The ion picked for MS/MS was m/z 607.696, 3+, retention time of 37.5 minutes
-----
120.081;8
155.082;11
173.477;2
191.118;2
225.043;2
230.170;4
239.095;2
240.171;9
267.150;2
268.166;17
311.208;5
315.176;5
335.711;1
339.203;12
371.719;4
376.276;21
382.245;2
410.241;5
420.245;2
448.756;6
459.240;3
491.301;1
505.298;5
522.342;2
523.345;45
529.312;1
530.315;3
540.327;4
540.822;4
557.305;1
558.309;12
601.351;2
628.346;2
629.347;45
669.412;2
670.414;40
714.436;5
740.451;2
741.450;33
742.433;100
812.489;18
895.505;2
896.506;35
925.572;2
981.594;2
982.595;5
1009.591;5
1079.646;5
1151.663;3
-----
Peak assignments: 376.276 (y1); 523.345 (y2); 670.414 (y3); 335.711 (y3 2+); 741.450 (y4); 812.489 (y5); 925.572 (y6); 982.595 (y7); 1079.646 (y8); 540.327 (y8 2+); 459.240 (b2); 558.309 (b3); 629.347 (b4); 742.433 (b5); 896.506 (b7); 1009.591 (b8); 1151.663 (b10); 530.315 (a3); 601.351 (a4); 714.436 (a5); 981.594 (a8); 155.082 (int PG); 268.166 (int LPG); 339.203 (int ALPG); 410.241 (int PGLAA); 557.305 (int PGLAAF); 120.081 (immonium F); 230.170 (tag ion)
Peptide: [+229.1629]-DNVALPGLAAFFK[+229.1629]
Est. probability: 99%
Modified residues: a TMT 6/10/11-plex tag on the N-terminus and a TMT 6/10/11-plex tag on K13; Monoisotopic mass: 1820.0602 Da; Intensity explained: 88%; Bond coverage: 11 of 12; Protein: Ferritin (Fer1, Q8LRU1); Order not fixed by the main ion series: D1-N2

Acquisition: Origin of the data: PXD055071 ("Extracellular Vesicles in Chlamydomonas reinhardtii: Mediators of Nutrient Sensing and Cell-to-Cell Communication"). The material is from Chlamydomonas reinhardtii. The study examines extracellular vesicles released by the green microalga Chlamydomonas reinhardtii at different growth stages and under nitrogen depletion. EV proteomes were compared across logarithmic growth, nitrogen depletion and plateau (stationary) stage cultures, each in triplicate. The enzyme used for digestion was trypsin. MS2 spectra: HCD, acquired on Orbitrap Fusion.